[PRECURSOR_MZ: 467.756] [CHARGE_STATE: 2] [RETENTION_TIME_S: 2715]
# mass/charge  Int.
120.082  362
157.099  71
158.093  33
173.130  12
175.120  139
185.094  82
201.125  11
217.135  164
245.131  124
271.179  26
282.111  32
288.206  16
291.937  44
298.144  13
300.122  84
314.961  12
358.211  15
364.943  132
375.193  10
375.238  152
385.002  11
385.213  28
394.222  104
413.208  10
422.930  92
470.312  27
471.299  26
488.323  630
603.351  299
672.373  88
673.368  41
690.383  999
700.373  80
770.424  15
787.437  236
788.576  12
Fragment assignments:
y1+: 175.120
y2+: 288.206
y3+: 375.238
y4+: 488.323
y5+: 603.351
y6+: 690.383
y7+: 787.437
y7++: 394.222
b2+: 245.131
y1-NH3+: 158.093
y2-NH3+: 271.179
y3-NH3+: 358.211
y4-H2O+: 470.312
y4-NH3+: 471.299
y6-H2O+: 672.373
y7-H2O++: 385.213
a2+: 217.135
internal PS-CO: 157.099
internal LS-CO: 173.130
internal PS: 185.094
internal LS: 201.125
internal PSD-H2O: 282.111
internal PSD: 300.122
internal PSDL: 413.208
imm. F: 120.082
Peptide candidates:
#1 FPSDLSLR: very strong, 99%
PTMs: none; Elemental formula: C42H67N11O13; Calculated mass: 933.4920 Da; Protein: Grainyhead-like protein 1 homolog (GRHL1, Q9NZI5); Residues: 226-233; Organism: Homo sapiens; Order not shown by the fragments: none

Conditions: The sample was prepared from Homo sapiens. The peptide ions were fragmented by HCD.